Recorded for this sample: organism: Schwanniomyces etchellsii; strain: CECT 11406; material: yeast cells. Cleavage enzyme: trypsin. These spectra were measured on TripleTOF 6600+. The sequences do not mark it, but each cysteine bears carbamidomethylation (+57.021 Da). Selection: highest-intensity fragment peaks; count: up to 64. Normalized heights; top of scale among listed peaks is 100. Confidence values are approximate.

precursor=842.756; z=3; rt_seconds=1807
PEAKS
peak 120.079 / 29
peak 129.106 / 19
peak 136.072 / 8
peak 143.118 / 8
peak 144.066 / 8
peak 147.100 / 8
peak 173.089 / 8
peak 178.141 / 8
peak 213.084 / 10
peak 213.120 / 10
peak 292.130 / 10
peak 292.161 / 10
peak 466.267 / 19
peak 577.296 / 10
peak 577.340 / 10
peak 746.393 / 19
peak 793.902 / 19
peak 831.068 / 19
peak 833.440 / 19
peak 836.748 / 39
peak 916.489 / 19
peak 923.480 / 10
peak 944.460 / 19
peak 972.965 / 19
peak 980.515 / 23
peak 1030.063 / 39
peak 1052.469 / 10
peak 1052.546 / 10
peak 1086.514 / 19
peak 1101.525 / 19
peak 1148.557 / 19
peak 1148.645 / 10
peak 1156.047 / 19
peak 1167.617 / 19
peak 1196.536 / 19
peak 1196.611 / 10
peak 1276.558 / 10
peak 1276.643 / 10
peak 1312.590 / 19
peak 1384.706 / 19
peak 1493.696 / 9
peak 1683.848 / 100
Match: QLLQVGWDFKDTDSFTEQQLK - 0.90
Formula: C114H172N28O37
Theoretical neutral mass: 2525.2438 Da
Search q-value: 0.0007
Order not shown by the fragments: Q1-L3, Q4-V5, W7-D8, F9-D11, T12-D13, S14-F15, T16-K21
Peak assignments:
y6+: 746.39
y8+: 980.52
y10+: 1196.61
y13++: 793.90
y15++: 944.46
y16++: 972.97
y18++: 1086.51
b4-NH3+: 466.27
b8-NH3+: 923.48
p-H2O+++: 836.75
imm. F: 120.08